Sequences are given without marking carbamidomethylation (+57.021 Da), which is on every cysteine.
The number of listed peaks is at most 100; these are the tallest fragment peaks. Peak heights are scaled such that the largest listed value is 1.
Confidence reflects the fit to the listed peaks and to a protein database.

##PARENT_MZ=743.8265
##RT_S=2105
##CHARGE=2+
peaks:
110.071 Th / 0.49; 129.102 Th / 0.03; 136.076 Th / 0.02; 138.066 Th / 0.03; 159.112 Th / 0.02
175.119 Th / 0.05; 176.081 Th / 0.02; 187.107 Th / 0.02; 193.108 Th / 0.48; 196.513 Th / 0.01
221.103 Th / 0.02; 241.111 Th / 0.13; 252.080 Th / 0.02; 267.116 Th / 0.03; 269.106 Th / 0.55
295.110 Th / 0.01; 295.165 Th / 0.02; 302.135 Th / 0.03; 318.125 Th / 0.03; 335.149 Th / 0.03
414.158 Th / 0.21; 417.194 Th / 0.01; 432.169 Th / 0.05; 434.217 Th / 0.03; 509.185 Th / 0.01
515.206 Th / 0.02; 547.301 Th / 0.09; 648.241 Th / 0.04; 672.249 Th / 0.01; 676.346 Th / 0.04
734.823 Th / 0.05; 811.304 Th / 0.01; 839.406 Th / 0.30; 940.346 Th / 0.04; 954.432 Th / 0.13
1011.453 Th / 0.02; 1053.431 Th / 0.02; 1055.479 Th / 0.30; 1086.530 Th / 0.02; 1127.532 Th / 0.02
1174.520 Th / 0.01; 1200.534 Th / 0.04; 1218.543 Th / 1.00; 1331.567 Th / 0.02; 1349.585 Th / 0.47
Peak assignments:
* 175.119 = y1
* 335.149 = y2
* 434.217 = y3
* 547.301 = y4
* 676.346 = y5
* 839.406 = y6
* 954.432 = y7
* 1055.479 = y8
* 1218.543 = y9
* 1349.585 = y10
* 269.106 = b2
* 432.169 = b3
* 648.241 = b5
* 811.304 = b6
* 940.346 = b7
* 1053.431 = b8
* 318.125 = y2-NH3
* 417.194 = y3-NH3
* 1200.534 = y9-H2O
* 1331.567 = y10-H2O
* 414.158 = b3-H2O
* 515.206 = b4-H2O
* 241.111 = a2
* 734.823 = precursor-H2O++
* 267.116 = MY-CO internal
* 295.110 = MY internal
* 509.185 = TDYE internal
* 110.071 = immonium H
* 136.076 = immonium Y
Rank 1: HMYTDYEIVCR
Reliability: 99%
Chemical formula: C64H95N17O20S2; Share of listed intensity explained: 84%; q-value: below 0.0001

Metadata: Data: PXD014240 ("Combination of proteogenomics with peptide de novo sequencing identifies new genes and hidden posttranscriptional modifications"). The sample was sourced from Sordaria macrospora. The sample: strain: R19027 (wild type); genotype: wild type; genome: PRJNA391581; material: mycelium; time: 7 days; medium: BMM liquid medium; method: trypsin digestion, pH 8. The digestion used trypsin.